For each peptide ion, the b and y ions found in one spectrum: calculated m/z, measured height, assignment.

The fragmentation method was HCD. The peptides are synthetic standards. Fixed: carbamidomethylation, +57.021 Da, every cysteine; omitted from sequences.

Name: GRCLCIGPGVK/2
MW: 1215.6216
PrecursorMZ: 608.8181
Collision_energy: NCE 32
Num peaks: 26
147.113 84 y1
214.130 13 b2
246.181 25 y2
303.203 11 y3
324.141 5 b5++
374.160 8 b3
380.683 3 b6++
400.255 59 y4
409.194 14 b7++
422.241 4 y8++
457.277 68 y5
457.720 7 b8++
486.231 23 b9++
487.245 14 b4
502.257 4 y9++
535.765 7 b10++
570.361 16 y6
647.275 32 b5
730.392 18 y7
760.359 45 b6
817.381 100 b7
843.476 10 y8
914.434 2 b8
971.455 87 b9
1003.506 15 y9
1070.523 43 b10

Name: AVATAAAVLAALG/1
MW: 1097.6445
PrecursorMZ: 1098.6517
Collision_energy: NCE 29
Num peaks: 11
171.113 1 b2
242.150 4 b3
343.198 4 b4
414.235 18 b5
485.272 53 b6
556.309 100 b7
655.377 87 b8
768.461 68 b9
839.499 75 b10
910.536 32 b11
1023.620 2 b12

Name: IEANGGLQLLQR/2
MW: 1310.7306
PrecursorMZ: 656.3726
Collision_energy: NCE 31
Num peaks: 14
175.119 22 y1
243.134 88 b2
303.178 25 y2
314.171 14 b3
416.262 23 y3
529.346 30 y4
542.257 4 b6
657.404 48 y5
770.488 16 y6
827.510 32 y7
884.531 64 y8
998.574 55 y9
1069.611 100 y10
1198.654 22 y11

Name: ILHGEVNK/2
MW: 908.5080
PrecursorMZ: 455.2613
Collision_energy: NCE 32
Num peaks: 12
147.113 19 y1
227.175 5 b2
261.156 14 y2
342.177 100 y6++
360.224 4 y3
364.234 17 b3
398.719 17 y7++
489.267 3 y4
546.288 39 y5
550.298 10 b5
683.347 47 y6
796.431 4 y7

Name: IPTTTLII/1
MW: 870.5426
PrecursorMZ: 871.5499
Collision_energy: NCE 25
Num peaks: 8
211.144 8 b2
312.192 9 b3
413.239 100 b4
459.318 2 y4
560.365 5 y5
661.413 1 y6
740.455 2 b7
758.466 16 y7

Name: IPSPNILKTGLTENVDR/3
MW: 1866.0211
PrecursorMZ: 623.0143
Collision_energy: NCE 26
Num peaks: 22
175.119 3 y1
211.144 4 b2
298.176 4 b3
503.257 2 y4
509.272 1 b5
566.801 2 y10++
622.356 4 b6
623.344 100 y11++
632.300 2 y5
679.886 2 y12++
733.348 6 y6
735.440 2 b7
736.907 2 y13++
785.433 22 y14++
828.949 18 y15++
846.432 1 y7
846.962 2 b16++
863.535 1 b8
877.476 18 y16++
903.453 4 y8
1004.501 4 y9
1132.596 1 y10

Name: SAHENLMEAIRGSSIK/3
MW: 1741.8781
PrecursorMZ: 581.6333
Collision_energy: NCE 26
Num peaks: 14
147.113 33 y1
159.076 6 b2
296.135 25 b3
416.256 11 y8++
425.178 14 b4
546.298 3 y10++
602.840 8 y11++
652.305 8 b6
659.861 39 y12++
698.836 3 b13++
724.382 100 y13++
742.352 33 b14++
792.912 31 y14++
798.894 17 b15++